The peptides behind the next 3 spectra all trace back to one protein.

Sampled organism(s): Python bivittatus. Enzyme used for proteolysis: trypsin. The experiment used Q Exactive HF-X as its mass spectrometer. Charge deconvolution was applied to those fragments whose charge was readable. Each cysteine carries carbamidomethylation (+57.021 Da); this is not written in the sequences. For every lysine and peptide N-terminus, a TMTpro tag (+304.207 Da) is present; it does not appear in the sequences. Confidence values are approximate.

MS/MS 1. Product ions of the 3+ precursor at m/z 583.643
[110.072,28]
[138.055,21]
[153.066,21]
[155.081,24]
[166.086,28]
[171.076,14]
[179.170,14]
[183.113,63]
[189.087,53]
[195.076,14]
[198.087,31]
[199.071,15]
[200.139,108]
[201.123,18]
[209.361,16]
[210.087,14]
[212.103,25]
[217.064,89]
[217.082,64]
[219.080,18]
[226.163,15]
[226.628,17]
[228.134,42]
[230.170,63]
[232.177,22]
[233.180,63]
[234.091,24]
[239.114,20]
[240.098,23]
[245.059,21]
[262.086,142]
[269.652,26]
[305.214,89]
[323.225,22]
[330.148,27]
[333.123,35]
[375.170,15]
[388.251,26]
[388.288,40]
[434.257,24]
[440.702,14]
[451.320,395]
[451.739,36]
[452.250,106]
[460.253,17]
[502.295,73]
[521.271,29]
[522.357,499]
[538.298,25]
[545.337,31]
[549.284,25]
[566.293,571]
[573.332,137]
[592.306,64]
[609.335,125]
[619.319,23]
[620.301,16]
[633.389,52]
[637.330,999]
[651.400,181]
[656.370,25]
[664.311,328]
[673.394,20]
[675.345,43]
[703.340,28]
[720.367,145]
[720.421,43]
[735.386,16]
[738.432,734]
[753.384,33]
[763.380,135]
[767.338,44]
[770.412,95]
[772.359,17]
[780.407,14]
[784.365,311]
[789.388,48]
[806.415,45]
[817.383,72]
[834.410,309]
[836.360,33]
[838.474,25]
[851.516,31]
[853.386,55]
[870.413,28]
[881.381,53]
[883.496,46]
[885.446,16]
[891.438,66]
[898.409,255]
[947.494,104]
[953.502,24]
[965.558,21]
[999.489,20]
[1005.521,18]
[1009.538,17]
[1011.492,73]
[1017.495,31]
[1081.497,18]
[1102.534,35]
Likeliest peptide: M[+15.9949]NAM[+15.9949]NISEAK (prob. 0.99)
Fragment annotation: [(451.320, "y1"), (226.163, "y1++"), (522.357, "y2"), (651.400, "y3"), (738.432, "y4"), (851.516, "y5"), (965.558, "y6"), (452.250, "b1"), (566.293, "b2"), (637.330, "b3"), (784.365, "b4"), (898.409, "b5"), (1011.492, "b6"), (633.389, "y3-H2O"), (720.421, "y4-H2O"), (502.295, "b2-CH4SO"), (573.332, "b3-CH4SO"), (619.319, "b3-H2O"), (620.301, "b3-NH3"), (720.367, "b4-CH4SO"), (767.338, "b4-NH3"), (834.410, "b5-CH4SO"), (881.381, "b5-NH3"), (947.494, "b6-CH4SO"), (1081.497, "b7-NH3"), (538.298, "a2"), (609.335, "a3"), (870.413, "a5"), (183.113, "internal IS-H2O"), (189.087, "internal SE-CO"), (199.071, "internal SE-H2O"), (200.139, "internal NI-CO"), (201.123, "internal IS"), (217.082, "internal SE"), (219.080, "internal AM[+15.9949]"), (228.134, "internal NI"), (234.091, "internal M[+15.9949]N-CO"), (262.086, "internal M[+15.9949]N"), (333.123, "internal NAM[+15.9949]"), (375.170, "internal M[+15.9949]NI"), (305.214, "intact tag")]

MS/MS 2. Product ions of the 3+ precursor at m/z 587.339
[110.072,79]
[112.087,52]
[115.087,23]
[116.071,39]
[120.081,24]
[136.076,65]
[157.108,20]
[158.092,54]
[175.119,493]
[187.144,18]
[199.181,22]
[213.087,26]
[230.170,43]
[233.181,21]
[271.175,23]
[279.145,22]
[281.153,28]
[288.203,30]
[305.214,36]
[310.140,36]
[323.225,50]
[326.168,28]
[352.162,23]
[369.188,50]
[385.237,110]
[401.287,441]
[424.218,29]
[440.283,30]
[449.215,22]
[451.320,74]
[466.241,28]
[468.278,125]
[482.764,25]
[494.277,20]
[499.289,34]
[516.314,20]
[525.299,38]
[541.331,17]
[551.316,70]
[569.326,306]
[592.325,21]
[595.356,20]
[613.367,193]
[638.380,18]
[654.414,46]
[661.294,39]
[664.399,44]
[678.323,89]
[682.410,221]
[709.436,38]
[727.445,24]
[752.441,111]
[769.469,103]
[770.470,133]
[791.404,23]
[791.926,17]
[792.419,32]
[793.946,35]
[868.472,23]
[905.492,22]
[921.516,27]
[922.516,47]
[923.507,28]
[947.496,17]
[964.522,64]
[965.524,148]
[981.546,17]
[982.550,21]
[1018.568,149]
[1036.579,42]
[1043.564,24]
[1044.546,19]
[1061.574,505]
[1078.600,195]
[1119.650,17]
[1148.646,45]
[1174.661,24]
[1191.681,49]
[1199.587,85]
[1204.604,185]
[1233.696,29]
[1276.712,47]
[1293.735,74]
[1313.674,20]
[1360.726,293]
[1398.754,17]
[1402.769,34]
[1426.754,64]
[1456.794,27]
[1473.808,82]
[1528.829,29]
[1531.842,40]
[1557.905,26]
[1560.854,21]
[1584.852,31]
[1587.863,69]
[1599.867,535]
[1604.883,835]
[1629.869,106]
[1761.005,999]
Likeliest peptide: YTLPPDRPDLIR (prob. 0.99)
Fragment annotation: [(175.119, "y1"), (288.203, "y2"), (401.287, "y3"), (516.314, "y4"), (613.367, "y5"), (769.469, "y6"), (385.237, "y6++"), (981.546, "y8"), (1078.600, "y9"), (1191.681, "y10"), (468.278, "b1"), (569.326, "b2"), (682.410, "b3"), (157.108, "y1-H2O"), (158.092, "y1-NH3"), (271.175, "y2-NH3"), (499.289, "y4-NH3"), (595.356, "y5-H2O"), (752.441, "y6-NH3"), (964.522, "y8-NH3"), (482.764, "y8-NH3++"), (1061.574, "y9-NH3"), (1174.661, "y10-NH3"), (551.316, "b2-H2O"), (664.399, "b3-H2O"), (440.283, "a1"), (541.331, "a2"), (654.414, "a3"), (310.140, "internal PPD"), (369.188, "internal PDR"), (466.241, "internal PPDR"), (678.323, "internal PPDRPD"), (112.087, "imm. R-NH3"), (136.076, "imm. Y"), (305.214, "intact tag"), (982.550, "y8 isotope")]

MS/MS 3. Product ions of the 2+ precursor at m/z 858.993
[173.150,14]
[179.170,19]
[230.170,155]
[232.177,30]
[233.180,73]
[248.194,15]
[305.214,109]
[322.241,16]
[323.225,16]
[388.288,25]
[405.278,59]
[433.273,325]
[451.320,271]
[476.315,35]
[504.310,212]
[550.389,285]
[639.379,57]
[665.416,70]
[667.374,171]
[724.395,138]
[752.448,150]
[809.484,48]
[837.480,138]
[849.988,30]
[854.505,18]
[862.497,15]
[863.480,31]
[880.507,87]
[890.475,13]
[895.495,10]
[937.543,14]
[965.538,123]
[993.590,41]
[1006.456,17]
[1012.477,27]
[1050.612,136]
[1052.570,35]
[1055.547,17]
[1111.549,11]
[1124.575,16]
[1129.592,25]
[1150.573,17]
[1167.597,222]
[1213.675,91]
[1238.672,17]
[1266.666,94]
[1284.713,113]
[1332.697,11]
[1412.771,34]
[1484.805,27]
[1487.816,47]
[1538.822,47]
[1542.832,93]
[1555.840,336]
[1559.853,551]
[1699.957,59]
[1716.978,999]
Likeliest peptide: QAYGLQSDVK (prob. 0.99)
Fragment annotation: [(451.320, "y1"), (550.389, "y2"), (665.416, "y3"), (752.448, "y4"), (880.507, "y5"), (993.590, "y6"), (1050.612, "y7"), (1213.675, "y8"), (1284.713, "y9"), (433.273, "b1"), (504.310, "b2"), (667.374, "b3"), (724.395, "b4"), (837.480, "b5"), (965.538, "b6"), (1052.570, "b7"), (1167.597, "b8"), (1266.666, "b9"), (862.497, "y5-H2O"), (863.480, "y5-NH3"), (1150.573, "b8-NH3"), (405.278, "a1"), (476.315, "a2"), (639.379, "a3"), (809.484, "a5"), (937.543, "a6"), (1238.672, "a9"), (849.988, "precursor-H2O++"), (1716.978, "precursor"), (305.214, "intact tag")]

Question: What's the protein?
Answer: Nebulin-related-anchoring protein (NRAP, A0A9F2R2M4).

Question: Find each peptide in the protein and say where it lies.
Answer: MNAMNISEAK (672-681), YTLPPDRPDLIR (901-912), QAYGLQSDVK (1055-1064).

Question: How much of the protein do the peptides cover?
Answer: In residues: 32 of 1145, or 3%.